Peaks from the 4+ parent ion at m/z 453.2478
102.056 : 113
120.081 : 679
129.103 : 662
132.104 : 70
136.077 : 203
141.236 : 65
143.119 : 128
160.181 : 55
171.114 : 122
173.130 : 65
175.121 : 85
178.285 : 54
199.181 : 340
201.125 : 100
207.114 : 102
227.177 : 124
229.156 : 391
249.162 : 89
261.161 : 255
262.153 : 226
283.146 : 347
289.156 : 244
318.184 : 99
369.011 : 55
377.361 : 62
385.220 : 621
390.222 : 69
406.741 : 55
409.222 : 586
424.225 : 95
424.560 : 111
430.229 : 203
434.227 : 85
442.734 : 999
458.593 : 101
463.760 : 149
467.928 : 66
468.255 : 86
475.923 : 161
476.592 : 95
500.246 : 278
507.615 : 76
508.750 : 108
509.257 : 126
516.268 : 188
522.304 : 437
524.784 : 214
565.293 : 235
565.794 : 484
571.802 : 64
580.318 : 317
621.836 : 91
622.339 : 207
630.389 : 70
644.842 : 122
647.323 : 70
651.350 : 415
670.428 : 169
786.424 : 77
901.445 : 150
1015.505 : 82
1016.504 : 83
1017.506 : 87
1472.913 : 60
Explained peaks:
y1 +R	175.121
y2 +S	262.153
y3 +F	409.222
y4 +L	522.304
y5 +E	651.350
y6^2+ +K	390.222
y7^2+ +F	463.760
y11^3+	475.923
b3 +RLD	385.220
b7^2+	442.734
b8^2+ +F	516.268
b9^2+ +K	580.318
b10^2+ +E	644.842
b10^3+	430.229
b11^3+ +L	467.928
b7-NH3^2+	434.227
b9-NH3^2+	571.802
int LF	261.161
int DERV	500.246
immonium E	102.056
immonium F	120.081
Assignment: RLDERVDFKELFSR
Conf.: 99%
Bond coverage: 8 of 13 | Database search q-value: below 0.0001 | Source protein: Small integral membrane protein (SAMN02745219_02203, A0A1M6I550) | Observed mass: 1808.962 Da | Residues whose order the peaks leave open: R1-D3, E4-D7

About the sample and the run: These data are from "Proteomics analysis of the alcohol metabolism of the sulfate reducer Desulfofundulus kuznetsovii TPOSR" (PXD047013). Taxonomy: Desulfofundulus sp. TPOSR. Sample details: strain: TPOSR (DSM 110707); genome: GCF_011393055.1; material: cells; treatment: lactate (20 mM) as electron donor; time: mid-exponential phase. Digest: trypsin. How were the spectra acquired? On Orbitrap Exploris 480, using HCD.